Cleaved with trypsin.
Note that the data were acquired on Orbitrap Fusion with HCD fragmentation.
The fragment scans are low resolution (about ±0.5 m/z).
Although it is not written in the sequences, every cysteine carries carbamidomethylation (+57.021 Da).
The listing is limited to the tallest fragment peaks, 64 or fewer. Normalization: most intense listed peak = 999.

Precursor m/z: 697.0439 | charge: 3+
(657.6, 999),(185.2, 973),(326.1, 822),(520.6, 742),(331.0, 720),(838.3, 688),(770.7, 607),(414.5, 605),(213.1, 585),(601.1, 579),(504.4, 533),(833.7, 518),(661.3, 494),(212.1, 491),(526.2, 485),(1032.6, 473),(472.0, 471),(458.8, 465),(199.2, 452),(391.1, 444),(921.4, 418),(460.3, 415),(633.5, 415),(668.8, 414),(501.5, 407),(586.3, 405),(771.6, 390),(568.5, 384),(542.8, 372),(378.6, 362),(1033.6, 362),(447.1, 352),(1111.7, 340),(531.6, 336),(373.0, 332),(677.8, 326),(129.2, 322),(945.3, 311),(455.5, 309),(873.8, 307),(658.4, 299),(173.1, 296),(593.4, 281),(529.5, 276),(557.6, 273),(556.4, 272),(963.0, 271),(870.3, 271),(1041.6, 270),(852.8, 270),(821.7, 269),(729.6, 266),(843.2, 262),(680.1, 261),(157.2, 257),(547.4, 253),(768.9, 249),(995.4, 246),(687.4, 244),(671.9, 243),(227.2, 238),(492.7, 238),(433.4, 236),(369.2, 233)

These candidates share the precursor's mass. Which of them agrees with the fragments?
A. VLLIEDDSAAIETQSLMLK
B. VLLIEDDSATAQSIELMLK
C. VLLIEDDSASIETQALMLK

Answer: B (VLLIEDDSATAQSIELMLK).

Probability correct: 99%
Annotation:
a2 185.2
b3 326.1
b2 213.1
y4 504.4
y7 833.7
y9 1032.6
y3 391.1
y5 633.5
b5 568.5
y9 isotope 1033.6
y1-H2O 129.2
b10 2+ 529.5
b18-H2O 2+ 963.0
y18 2+ 995.4